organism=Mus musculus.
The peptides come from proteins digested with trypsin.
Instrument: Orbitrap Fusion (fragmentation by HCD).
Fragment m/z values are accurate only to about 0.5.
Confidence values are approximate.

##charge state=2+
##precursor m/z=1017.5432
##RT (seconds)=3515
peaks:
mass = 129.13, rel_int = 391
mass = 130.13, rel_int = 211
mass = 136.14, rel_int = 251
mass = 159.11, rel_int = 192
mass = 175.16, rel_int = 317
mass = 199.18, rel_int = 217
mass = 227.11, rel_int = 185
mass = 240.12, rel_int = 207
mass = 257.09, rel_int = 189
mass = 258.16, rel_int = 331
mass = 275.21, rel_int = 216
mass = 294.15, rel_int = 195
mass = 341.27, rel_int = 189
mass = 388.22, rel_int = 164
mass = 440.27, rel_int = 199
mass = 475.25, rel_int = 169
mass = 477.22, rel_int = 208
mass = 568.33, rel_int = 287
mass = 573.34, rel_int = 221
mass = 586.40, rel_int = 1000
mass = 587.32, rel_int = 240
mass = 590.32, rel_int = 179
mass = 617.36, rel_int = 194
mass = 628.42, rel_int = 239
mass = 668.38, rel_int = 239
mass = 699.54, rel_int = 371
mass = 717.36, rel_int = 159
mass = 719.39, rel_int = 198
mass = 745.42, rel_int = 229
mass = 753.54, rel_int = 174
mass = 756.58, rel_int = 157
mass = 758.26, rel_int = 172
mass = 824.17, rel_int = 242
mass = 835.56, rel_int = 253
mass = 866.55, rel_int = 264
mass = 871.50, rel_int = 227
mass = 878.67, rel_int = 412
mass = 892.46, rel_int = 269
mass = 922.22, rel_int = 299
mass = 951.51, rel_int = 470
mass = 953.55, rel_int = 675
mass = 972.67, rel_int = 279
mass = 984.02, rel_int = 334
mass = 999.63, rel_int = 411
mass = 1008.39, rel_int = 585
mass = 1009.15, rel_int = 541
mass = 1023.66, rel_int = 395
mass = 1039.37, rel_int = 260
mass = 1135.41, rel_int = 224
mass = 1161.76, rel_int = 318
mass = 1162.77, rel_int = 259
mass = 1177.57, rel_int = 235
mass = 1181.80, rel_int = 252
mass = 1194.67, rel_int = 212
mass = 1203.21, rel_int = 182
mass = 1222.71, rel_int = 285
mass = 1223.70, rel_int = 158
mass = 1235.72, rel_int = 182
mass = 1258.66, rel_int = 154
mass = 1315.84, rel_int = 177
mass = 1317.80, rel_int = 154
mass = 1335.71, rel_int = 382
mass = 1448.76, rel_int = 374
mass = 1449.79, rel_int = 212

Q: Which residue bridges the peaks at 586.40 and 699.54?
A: The residue matching the gap of 113.14 is leucine or isoleucine (L/I), residue mass 113.08.

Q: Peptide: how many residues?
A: 17 amino acid residues.

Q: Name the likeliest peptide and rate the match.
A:
#1 FMSHSEFKDLILPTIQK (99%)

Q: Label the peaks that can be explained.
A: y2 = 275.21 | y3 = 388.22 | y5 = 586.40 | y6 = 699.54 | y11 = 1315.84 | y15²⁺ = 878.67 | b5 = 590.32 | b6 = 719.39 | b7 = 866.55 | b10 = 1222.71 | b11 = 1335.71 | b11²⁺ = 668.38 | b12 = 1448.76 | b14²⁺ = 824.17 | y1-H2O = 129.13 | y5-H2O = 568.33 | y9-NH3 = 1023.66 | b11-H2O = 1317.80 | a4 = 475.25 | a10 = 1194.67 | precursor-H2O²⁺ = 1008.39 | y5 M+1 = 587.32 | b10 M+1 = 1223.70 | b12 M+1 = 1449.79